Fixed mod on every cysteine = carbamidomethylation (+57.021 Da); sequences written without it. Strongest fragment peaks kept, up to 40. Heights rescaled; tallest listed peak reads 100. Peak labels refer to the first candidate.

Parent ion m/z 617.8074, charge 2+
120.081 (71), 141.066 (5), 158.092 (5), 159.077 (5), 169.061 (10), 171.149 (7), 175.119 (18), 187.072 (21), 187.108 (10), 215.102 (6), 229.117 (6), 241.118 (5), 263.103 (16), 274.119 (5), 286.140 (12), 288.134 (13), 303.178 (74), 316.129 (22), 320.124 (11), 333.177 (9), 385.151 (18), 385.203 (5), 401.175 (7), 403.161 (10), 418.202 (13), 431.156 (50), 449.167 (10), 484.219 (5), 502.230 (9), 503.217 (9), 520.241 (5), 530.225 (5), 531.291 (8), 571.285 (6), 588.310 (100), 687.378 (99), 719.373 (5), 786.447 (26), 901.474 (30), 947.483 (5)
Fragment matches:
- 588.310: y6
- 687.378: y7
- 303.178: y3
- 120.081: immonium F
- 431.156: b4-18
- 901.474: y9
- 786.447: y8
- 316.129: b3-18
- 187.072: b2
- 175.119: y1
- 263.103: int FD
- 418.202: y4
- 286.140: int GLD
- 320.124: int GFD
- 449.167: b4
- 187.108: int DV-28
- 169.061: b2-18
- 531.291: y5
- 401.175: y4-17
- 215.102: int DV
- 229.117: int LD
- 571.285: y6-17
- 159.077: a2
- 158.092: y1-17
- 530.225: b5-18
ID: EGFDVVGLDGAR
Confidence: 0.99
Mods: none
Calculated monoisotopic mass: 1233.5990 Da
Precursor error: +1.0 ppm
Bond coverage: 9 of 11
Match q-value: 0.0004
Order taken from the database: E1-G2, G10-A11

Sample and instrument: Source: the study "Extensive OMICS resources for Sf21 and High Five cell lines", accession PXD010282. Species in the dataset: Spodoptera frugiperda and Trichoplusia ni. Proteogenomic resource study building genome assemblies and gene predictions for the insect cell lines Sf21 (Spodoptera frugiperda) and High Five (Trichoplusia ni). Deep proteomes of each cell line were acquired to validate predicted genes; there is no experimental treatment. Sample conditions: strain: Sf21; material: cells; extract: tryptic peptides, high pH reversed-phase prefractionated; method: MaxQuant Andromeda peak list, HCD FTMS. Proteolytic enzyme: trypsin. The peak lists were processed by MaxQuant, which moves fragments of known charge to their 1+ m/z.